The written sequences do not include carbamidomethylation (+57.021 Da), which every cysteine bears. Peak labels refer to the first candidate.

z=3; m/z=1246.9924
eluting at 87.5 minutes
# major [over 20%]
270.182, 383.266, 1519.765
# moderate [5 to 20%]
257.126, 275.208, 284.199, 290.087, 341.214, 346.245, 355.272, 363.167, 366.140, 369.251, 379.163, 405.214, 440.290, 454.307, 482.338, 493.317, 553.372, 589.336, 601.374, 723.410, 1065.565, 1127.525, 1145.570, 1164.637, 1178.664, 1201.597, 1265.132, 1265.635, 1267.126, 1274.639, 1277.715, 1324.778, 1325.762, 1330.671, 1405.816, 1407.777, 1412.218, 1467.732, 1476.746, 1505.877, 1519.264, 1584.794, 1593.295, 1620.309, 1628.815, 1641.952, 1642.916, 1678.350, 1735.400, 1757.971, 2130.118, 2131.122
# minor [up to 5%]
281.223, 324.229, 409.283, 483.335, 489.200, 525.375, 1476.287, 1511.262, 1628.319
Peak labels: {"y2": 275.208, "y3": 346.245, "y4": 493.317, "y6": 723.410, "y9": 1065.565, "y10": 1164.637, "y11": 1277.715, "y12": 1405.816, "y14": 1641.952, "y18": 2130.118, "y19^2": 1145.570, "y22^2": 1330.671, "y23^2": 1412.218, "y25^2": 1519.765, "y26^2": 1593.295, "y27^2": 1628.815, "y28^2": 1678.350, "b3": 270.182, "b4": 383.266, "b5": 482.338, "b6": 553.372, "y20-NH3^2": 1201.597, "y21-H2O^2": 1265.132, "y21-NH3^2": 1265.635, "y24-NH3^2": 1467.732, "y25-NH3^2": 1511.262, "y26-NH3^2": 1584.794, "y27-NH3^2": 1620.309, "a4": 355.272, "internal-LVA": 284.199, "internal-FSQ": 363.167, "internal-SQY": 379.163, "internal-QYL": 405.214, "internal-PFED": 489.200, "y18+i": 2131.122}
Peptide candidates:
1) GLVLVAFSQYLQQ[Deamidated]CPFEDHVKLVNEVTEFAKK as its M+1 isotope (0.45)
2) GLVLVAFSQYLQ[Deamidated]QCPFEDHVKLVNEVTEFAKK as its M+1 isotope (0.40)
3) other (0.15)
Precursor neutral mass: 3737.955 Da (M+1 peak)

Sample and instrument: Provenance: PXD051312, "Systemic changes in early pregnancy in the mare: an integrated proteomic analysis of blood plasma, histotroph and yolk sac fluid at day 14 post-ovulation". Sample organism: Equus caballus. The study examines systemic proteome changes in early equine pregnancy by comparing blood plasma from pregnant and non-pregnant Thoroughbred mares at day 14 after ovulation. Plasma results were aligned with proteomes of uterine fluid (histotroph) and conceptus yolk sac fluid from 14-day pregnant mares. Conditions of this sample: health: non-pregnant; time: day 14 post-ovulation. Proteolytic enzyme: trypsin. The experiment used HCD for fragmentation.